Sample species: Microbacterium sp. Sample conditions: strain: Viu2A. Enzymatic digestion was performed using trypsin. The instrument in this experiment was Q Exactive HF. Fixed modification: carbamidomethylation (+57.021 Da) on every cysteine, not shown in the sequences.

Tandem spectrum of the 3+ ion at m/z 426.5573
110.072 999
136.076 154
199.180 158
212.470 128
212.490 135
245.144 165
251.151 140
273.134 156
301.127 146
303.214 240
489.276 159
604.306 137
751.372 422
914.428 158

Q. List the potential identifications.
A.
* LLHYFDGEKR (prob. 0.99)

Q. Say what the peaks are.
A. 110.072 is H immonium, 136.076 is Y immonium, 199.180 is a2, 245.144 is y4^2+, 251.151 is internal LH, 273.134 is internal HY-CO, 301.127 is internal HY, 303.214 is y2, 489.276 is y4, 604.306 is y5, 751.372 is y6, 914.428 is y7

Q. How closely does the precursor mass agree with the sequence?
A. m/z calculated: 426.5594. Resulting error: -5.0 ppm.

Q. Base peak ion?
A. Ion H immonium is the peak at m/z 110.072: the immonium ion of histidine.

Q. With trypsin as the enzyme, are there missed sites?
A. 1, after K9.